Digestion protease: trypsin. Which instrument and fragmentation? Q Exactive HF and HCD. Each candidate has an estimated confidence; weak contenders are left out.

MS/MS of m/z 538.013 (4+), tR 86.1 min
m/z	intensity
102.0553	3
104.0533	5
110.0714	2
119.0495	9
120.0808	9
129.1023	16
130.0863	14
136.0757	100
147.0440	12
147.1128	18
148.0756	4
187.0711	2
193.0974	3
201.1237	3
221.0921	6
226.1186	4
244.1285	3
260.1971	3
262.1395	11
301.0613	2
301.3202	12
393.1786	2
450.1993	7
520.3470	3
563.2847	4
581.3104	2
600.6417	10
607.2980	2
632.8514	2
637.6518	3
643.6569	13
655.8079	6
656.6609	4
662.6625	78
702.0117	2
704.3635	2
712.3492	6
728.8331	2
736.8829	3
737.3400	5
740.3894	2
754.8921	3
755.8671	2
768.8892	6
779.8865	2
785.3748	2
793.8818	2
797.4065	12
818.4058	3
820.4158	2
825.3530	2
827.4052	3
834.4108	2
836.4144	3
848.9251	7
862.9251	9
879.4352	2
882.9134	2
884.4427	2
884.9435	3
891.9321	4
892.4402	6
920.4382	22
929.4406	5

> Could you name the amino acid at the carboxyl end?
Residue: lysine (K).

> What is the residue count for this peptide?
18 residues long.

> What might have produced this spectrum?
YGEFYGRDRISELLGMDK 0.99

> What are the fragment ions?
Imm-E at 102.0553; Imm-M at 104.0533; Imm-F at 120.0808; y1-H2O at 129.1023; y1-NH3 at 130.0863; Imm-Y at 136.0757; y1 at 147.1128; internal-GE at 187.0711; a2 at 193.0974; internal-IS at 201.1237; b2 at 221.0921; y2-H2O at 244.1285; y2 at 262.1395; y3 at 393.1786; y4 at 450.1993; y5 at 563.2847; y10^2 at 581.3104; y15^3 at 600.6417; y16^3 at 643.6569; y17^3 at 662.6625; b12-NH3^2 at 728.8331; y13-NH3^2 at 736.8829; b12^2 at 737.3400; b13-NH3^2 at 785.3748; b13^2 at 793.8818; y14-NH3^2 at 818.4058; y8 at 892.4402

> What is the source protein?
Ryanodine receptor 2 (Ryr2, E9Q401), residues 4656 to 4673.

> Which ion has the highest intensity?
That's Imm-Y at m/z 136.0757, in other words the immonium ion of tyrosine.